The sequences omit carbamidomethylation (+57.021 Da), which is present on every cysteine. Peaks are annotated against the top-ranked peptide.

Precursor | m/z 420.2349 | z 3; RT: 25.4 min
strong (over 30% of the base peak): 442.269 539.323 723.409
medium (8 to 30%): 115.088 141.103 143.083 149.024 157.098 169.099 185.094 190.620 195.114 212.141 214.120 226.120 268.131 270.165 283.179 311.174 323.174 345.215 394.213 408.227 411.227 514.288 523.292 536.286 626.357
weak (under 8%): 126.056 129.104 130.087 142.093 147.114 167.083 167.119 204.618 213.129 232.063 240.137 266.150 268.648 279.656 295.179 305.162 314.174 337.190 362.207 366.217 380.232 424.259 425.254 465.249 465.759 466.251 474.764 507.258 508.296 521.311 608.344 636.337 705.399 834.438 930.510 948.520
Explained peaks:
- y1, 147.114
- y3, 345.215
- y4, 442.269
- y5, 539.323
- y5^2+, 270.165
- y6, 626.357
- y7, 723.409
- y7^2+, 362.207
- y9, 948.520
- y9^2+, 474.764
- y10^2+, 523.292
- b2, 143.083
- b3, 214.120
- b4, 311.174
- b5, 408.227
- b6, 536.286
- y1-18, 129.104
- y1-17, 130.087
- y4-18, 424.259
- y5-18, 521.311
- y6-18, 608.344
- y7-18, 705.399
- y8-17, 834.438
- y9-18, 930.510
- y9-18^2+, 465.759
- y9-17^2+, 466.251
- y10-18^2+, 514.288
- a2, 115.088
- a4, 283.179
- a5, 380.232
- int. AP-28, 141.103
- int. PS-28, 157.098
- int. PS-18, 167.083
- int. PP-28, 167.119
- int. AP, 169.099
- int. PS, 185.094
- int. PP, 195.114
- int. PQ, 226.120
- int. AAP, 240.137
- int. APP, 266.150
- int. PPQ, 323.174
- int. AAPP, 337.190
- int. APPQ, 394.213
- int. PPQPS, 507.258
ID: AAAPPQPSPPPTK
Confidence: 99%
Chemical formula: C57H91N15O17 | Precursor error: +8.8 ppm | Intensity explained: 80% | Bond coverage: 10 of 12 | Order taken from the database: P11-T12

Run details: The material is from Homo sapiens. The peptides result from digestion with trypsin. Fragmentation | HCD.